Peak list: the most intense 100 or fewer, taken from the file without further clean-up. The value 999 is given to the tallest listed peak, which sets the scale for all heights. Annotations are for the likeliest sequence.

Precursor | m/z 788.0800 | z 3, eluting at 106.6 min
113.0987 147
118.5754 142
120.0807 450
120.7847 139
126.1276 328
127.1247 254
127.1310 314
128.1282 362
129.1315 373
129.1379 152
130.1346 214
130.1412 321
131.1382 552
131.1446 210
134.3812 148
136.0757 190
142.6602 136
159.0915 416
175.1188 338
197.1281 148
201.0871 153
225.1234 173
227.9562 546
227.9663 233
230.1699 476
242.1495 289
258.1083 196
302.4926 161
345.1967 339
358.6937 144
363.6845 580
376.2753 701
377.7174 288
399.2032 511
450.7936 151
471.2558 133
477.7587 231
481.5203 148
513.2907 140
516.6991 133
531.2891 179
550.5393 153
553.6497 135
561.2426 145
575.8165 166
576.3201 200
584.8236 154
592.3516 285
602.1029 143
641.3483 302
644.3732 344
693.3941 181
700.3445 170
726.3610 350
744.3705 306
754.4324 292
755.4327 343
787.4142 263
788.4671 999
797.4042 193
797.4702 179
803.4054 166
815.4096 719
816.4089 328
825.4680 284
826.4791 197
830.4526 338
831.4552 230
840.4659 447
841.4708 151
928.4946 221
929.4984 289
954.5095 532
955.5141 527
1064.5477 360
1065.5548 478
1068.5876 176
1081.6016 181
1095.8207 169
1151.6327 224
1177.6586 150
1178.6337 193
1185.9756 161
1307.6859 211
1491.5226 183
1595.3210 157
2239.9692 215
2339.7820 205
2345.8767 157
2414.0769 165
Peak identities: 175.1188 = y1 +R; 531.2891 = y4 +NLE; 644.3732 = y5 +L; 830.4526 = y6 +W; 1064.5477 = y8 +SF; 345.1967 = b1 +(+229.16)-D; 744.3705 = b6; 815.4096 = b7 +A; 928.4946 = b8 +L; 726.3610 = b6-H2O; 797.4042 = b7-H2O; 787.4142 = a7; 120.0807 = imm F; 159.0915 = imm W; 230.1699 = whole tag; 126.1276 = reporter ion; 127.1247 = reporter ion; 127.1310 = reporter ion; 128.1282 = reporter ion; 129.1315 = reporter ion; 129.1379 = reporter ion; 130.1346 = reporter ion; 130.1412 = reporter ion; 131.1382 = reporter ion; 131.1446 = reporter ion; 816.4089 = b7 iso1; 831.4552 = y6 iso1; 1065.5548 = y8 iso1
Best candidate: (+229.16)-DPGSGTALQEISFWLNLER - near certain
Mods: a TMT 6/10/11-plex tag on the N-terminus
Matched intensity: 39%
Bonds covered: 9 of 18
Species: Drosophila melanogaster

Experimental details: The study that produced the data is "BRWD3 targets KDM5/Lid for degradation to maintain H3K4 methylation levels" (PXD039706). The sample comes from Drosophila melanogaster. Peptides were generated by digestion with trypsin. How were the spectra acquired? On Orbitrap Fusion, using HCD.